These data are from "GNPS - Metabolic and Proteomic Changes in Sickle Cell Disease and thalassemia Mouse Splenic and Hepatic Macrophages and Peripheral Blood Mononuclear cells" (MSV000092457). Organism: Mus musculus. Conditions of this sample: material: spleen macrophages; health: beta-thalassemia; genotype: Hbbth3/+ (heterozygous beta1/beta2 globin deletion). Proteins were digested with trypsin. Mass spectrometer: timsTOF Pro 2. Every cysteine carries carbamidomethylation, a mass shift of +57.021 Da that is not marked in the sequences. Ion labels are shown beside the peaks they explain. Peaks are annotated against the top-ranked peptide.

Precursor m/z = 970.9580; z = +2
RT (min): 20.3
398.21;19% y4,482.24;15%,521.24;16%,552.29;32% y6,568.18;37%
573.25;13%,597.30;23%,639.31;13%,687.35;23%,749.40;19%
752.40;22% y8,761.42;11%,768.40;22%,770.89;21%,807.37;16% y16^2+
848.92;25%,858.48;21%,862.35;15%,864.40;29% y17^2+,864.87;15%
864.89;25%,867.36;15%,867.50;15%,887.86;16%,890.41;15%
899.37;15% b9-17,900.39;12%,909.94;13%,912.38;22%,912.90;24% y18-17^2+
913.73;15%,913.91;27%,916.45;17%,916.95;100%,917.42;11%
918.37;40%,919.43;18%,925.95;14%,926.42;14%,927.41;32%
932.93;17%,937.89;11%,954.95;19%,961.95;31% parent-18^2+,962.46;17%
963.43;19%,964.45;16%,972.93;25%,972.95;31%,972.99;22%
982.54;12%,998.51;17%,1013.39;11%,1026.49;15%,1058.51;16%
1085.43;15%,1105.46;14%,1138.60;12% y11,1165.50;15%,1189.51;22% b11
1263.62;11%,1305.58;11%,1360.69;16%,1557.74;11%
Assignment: VNNGGCSNLCLLSPGGGHK, fairly high, 90%
PTMs: only the fixed ones | Calculated monoisotopic mass: 1939.8993 Da | Precursor error: +1.1 ppm | Share of listed intensity explained: 17% | Bond coverage: 6 of 18 | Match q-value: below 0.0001 | Residues whose order the peaks leave open: V1-N2, G4-N8, L9-L11, L12-S13, P14-G15, G16-K19